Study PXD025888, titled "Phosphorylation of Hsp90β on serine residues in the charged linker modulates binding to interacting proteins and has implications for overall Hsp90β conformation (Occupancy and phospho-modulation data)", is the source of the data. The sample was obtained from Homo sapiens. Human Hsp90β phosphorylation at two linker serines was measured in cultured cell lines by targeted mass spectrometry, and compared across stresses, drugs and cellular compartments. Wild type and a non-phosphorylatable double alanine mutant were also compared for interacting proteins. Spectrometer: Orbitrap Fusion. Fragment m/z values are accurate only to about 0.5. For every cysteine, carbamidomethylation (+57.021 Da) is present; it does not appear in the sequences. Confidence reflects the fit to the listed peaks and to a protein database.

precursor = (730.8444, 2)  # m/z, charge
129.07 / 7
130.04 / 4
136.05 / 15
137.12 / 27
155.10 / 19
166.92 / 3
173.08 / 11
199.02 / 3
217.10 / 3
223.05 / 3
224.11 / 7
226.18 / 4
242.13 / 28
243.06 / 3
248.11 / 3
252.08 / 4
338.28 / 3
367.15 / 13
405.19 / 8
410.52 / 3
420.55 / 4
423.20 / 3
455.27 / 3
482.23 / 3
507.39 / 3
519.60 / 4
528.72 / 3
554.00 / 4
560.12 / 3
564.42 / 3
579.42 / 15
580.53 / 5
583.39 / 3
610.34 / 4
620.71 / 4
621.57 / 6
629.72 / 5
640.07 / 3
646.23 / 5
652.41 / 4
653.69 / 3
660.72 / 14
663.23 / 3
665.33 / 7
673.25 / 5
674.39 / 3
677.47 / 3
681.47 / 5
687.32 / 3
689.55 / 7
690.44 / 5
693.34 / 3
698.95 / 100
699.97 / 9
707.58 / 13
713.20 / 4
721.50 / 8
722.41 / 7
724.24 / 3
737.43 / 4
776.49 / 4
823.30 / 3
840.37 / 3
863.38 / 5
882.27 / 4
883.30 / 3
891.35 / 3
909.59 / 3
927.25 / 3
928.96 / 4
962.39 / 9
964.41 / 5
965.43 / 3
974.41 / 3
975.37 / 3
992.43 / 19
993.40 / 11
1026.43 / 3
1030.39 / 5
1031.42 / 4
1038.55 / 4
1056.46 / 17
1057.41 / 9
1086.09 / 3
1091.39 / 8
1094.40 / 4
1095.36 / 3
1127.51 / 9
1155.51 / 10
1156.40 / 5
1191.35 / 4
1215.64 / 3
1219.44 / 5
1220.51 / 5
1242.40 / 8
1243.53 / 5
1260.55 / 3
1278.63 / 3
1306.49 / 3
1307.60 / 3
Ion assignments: 155.10 -> y1 +K(+8), 242.13 -> y2 +S, 405.19 -> y3 +Y, 882.27 -> y7, 1094.40 -> y9 +PD, 1260.55 -> y10 +R(+10), 367.15 -> b3 +SIR(+10), 579.42 -> b5 +PD, 693.34 -> b6 +N, 840.37 -> b7 +M(ox), 1056.46 -> b9 +SE, 1219.44 -> b10 +Y, 1306.49 -> b11 +S, 137.12 -> y1-H2O, 224.11 -> y2-H2O, 823.30 -> b7-NH3, 173.08 -> a2, 665.33 -> a6, 136.05 -> imm. Y, 580.53 -> b5 iso1, 1057.41 -> b9 iso1, 1095.36 -> y9 iso1, 1220.51 -> b10 iso1, 1307.60 -> b11 iso1
Suggested sequence: SIR(+10)PDNM(ox)SEYSK(+8), probability 99%
Modified residues: a heavy SILAC label on R3, oxidation on M7 and a heavy SILAC label on K12 | Molecular formula: C47[13C]12H95N11[15N]6O23S | Monoisotopic mass: 1459.6732 Da | Bond coverage: 8 of 11 | Precursor neutral mass: 1459.674 Da